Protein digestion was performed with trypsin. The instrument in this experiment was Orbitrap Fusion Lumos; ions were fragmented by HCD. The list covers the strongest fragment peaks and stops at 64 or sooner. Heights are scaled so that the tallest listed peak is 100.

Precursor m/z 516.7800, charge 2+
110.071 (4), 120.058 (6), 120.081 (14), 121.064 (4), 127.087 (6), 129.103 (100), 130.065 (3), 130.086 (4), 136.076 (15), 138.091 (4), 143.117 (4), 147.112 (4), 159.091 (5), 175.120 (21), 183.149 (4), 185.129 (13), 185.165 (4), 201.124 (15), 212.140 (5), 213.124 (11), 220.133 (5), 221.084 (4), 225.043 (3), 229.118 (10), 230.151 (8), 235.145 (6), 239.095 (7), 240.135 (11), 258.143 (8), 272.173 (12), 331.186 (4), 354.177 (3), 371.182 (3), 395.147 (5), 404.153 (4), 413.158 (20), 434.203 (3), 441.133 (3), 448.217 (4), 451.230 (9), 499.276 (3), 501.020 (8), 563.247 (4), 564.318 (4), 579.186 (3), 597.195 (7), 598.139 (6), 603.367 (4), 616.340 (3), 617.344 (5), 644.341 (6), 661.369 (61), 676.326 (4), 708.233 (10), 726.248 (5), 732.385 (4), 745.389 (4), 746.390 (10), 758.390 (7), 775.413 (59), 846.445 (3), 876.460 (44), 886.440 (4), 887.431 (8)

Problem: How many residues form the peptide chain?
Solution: The peptide is 8 residues long.

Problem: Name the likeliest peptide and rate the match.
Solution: (cam)-VTNPLFER (very likely, 85%); else other (long shot, 15%)

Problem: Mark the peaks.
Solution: immonium F 120.081 | a1 129.103 | y1 175.120 | a2 230.151 | b2-H2O 240.135 | b2 258.143 | y5^2 331.186 | b3-H2O 354.177 | y3-NH3 434.203 | y3 451.230 | y4 564.318 | y5-NH3 644.341 | y5 661.369 | y6-NH3 758.390 | y6 775.413 | y7 876.460

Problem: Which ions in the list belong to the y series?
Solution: y1, y3, y4, y5, y6 and y7.

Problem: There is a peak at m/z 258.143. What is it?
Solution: Ion b2 is the peak at m/z 258.143: the first 2 residues (VT), charge 1+.

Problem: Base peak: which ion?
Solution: The peak at m/z 129.103 is the ion a1, which here means the first residue (V), charge 1+, minus CO.

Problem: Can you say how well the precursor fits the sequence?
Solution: Calculated m/z: 516.7773; error: +5.3 ppm.